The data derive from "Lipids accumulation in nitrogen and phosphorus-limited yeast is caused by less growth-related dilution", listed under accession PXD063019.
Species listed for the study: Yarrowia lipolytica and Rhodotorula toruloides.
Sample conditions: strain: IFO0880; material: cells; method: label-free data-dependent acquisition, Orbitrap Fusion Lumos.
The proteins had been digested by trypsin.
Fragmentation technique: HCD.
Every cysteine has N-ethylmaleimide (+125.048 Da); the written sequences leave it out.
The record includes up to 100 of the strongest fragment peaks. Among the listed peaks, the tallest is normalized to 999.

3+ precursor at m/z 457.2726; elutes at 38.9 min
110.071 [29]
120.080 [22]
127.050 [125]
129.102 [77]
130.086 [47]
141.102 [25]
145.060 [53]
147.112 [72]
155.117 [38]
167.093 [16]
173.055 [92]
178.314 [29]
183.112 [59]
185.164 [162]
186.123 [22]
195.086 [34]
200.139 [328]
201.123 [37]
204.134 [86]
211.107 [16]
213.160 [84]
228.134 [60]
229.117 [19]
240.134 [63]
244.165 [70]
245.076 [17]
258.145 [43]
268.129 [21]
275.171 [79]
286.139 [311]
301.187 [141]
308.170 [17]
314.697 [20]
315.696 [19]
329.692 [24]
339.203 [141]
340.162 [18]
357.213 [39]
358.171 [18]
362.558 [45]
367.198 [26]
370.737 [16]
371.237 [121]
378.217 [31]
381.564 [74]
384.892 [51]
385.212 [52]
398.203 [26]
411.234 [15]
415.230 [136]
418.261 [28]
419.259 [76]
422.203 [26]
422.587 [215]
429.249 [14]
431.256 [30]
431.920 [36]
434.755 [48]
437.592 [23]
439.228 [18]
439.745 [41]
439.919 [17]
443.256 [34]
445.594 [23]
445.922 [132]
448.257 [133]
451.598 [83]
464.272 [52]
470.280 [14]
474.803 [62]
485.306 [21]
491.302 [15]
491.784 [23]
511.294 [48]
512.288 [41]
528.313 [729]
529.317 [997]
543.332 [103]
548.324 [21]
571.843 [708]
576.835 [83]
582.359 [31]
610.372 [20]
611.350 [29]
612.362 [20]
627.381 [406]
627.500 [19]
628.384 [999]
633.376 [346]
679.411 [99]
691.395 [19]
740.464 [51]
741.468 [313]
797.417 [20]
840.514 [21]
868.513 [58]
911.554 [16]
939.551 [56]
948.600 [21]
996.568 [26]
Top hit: NLGHLRPPPIAGK (very high)
PTMs: none | Chemical formula: C62H104N20O15 | Share of listed intensity explained: 37% | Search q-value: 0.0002 | Protein: DNA-directed RNA polymerase subunit (FGENESH: predicted gene_5.196, A0A0K3CE40) | Residues the ladder does not order: none
Peaks accounted for:
| m/z | ion |
|---|---|
| 110.071 | immonium H |
| 129.102 | y1-H2O |
| 130.086 | y1-NH3 |
| 147.112 | y1 |
| 186.123 | y2-H2O |
| 200.139 | a2 |
| 204.134 | y2 |
| 211.107 | b2-NH3 |
| 228.134 | b2 |
| 258.145 | y3-NH3 |
| 268.129 | b3-NH3 |
| 275.171 | y3 |
| 308.170 | int(LGH) |
| 339.203 | int(PIAG) |
| 362.558 | y10^3 |
| 381.564 | y11^3 |
| 418.261 | y8^2 |
| 419.259 | y12^3 |
| 443.256 | b8^2 |
| 451.598 | prec-NH3^3 |
| 464.272 | int(GHLR) |
| 474.803 | y9^2 |
| 485.306 | y5 |
| 491.784 | b9^2 |
| 543.332 | y10^2 |
| 548.324 | b10^2 |
| 571.843 | y11^2 |
| 582.359 | y6 |
| 628.384 | y12^2 |
| 679.411 | y7 |
| 691.395 | b6 |
| 948.600 | y9 |
Likely interfering peptide: GDLVLNGPK (2+, m/z 456.76): b2 173.055, y2 244.165, b3 286.139, y3 301.187, y4 415.230, y5 528.313, y6 627.381, y7 740.464